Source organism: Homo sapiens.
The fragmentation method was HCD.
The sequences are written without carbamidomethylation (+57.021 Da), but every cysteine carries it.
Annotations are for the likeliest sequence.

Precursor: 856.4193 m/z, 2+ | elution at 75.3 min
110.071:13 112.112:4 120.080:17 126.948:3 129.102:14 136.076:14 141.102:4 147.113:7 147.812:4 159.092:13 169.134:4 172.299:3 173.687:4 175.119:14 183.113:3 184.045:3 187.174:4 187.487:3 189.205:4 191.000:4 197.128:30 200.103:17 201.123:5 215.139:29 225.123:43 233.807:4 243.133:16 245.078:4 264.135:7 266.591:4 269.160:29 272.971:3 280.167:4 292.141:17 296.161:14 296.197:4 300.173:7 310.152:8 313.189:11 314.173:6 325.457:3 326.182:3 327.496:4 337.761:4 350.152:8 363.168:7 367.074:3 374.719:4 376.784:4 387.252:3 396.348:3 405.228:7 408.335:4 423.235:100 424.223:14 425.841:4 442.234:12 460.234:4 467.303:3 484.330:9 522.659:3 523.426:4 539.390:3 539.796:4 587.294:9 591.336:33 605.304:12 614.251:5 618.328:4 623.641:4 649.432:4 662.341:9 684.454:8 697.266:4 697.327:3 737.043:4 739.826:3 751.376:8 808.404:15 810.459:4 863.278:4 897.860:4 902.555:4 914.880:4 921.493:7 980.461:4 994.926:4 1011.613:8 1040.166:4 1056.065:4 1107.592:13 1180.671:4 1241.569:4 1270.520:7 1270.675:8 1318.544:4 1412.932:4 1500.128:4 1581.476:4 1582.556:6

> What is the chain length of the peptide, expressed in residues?
It has 15 residues.

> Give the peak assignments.
269.160	y2 +HL
326.182	y3 +G
423.235	y4 +P
591.336	y6 +PA
243.133	b2 +(ac)-SI
314.173	b3 +A
442.234	b4 +Q
605.304	b5 +Y
405.228	y4-H2O
225.123	b2-H2O
296.161	b3-H2O
424.223	b4-H2O
587.294	b5-H2O
215.139	a2
200.103	internal AQ
292.141	internal PGH
300.173	internal WL
313.189	internal IAQ
350.152	internal YW
363.168	internal AQY
460.234	internal PAPGH
110.071	immonium H
136.076	immonium Y
159.092	immonium W

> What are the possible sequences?
(ac)-SIAQYWLGCPAPGHL
Reliability: 99%

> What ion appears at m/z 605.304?
The peak at m/z 605.304 comes from b5, that is, the first 5 residues (SIAQY), charge 1+.

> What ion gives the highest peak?
m/z 423.235 is assigned as y4, that is, the last 4 residues (PGHL), charge 1+.

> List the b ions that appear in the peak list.
b2, b3, b4 and b5.

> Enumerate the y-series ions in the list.
y2, y3, y4 and y6.